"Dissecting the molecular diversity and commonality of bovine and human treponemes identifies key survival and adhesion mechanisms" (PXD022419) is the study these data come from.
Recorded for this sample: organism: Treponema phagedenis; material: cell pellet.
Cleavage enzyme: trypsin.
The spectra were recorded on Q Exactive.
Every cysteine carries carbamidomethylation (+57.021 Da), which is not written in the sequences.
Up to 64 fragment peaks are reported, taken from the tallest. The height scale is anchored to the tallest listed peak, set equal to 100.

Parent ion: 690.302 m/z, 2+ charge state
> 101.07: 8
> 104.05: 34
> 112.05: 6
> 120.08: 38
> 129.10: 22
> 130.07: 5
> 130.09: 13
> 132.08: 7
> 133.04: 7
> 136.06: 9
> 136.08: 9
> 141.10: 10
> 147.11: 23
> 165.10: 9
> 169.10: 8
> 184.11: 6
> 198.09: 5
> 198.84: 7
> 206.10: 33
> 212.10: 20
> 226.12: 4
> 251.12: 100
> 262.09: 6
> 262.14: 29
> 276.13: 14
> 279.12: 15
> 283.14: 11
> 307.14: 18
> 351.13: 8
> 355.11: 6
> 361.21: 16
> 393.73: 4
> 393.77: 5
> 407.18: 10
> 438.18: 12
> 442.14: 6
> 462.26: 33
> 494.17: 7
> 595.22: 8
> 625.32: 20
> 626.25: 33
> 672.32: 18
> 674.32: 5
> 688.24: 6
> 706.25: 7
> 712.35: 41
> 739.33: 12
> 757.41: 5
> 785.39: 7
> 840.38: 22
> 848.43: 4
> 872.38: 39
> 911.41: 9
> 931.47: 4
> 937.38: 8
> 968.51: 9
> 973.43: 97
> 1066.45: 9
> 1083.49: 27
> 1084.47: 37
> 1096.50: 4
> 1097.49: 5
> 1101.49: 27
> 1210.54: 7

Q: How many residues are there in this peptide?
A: It has 11 residues.

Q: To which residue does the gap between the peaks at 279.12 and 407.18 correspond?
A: The spacing of 128.06 matches glutamine (Q), whose residue mass is 128.06.

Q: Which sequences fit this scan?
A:
* MFQTCSYTVDK (0.99)

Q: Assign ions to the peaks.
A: {"y1": 147.11, "y2": 262.14, "y3": 361.21, "y4": 462.26, "y5": 625.32, "y6": 712.35, "y7": 872.38, "y8": 973.43, "y9": 1101.49, "b2": 279.12, "b3": 407.18, "y1-H2O": 129.10, "y1-NH3": 130.09, "y9-H2O": 1083.49, "y9-NH3": 1084.47, "a2": 251.12, "int. TC": 262.09, "int. FQ": 276.13, "imm. M": 104.05, "imm. F": 120.08, "imm. C(cam)": 133.04, "imm. Y": 136.08}
Apparently also in the isolation window: APNANATIGMMCK, 2+, precursor 689.82. Ions: b2 169.10, b3 283.14, y2 307.14, y3 438.18, y5 626.25, y6 739.33, y7 840.38, y8 911.41, y10 1096.50, y11 1210.54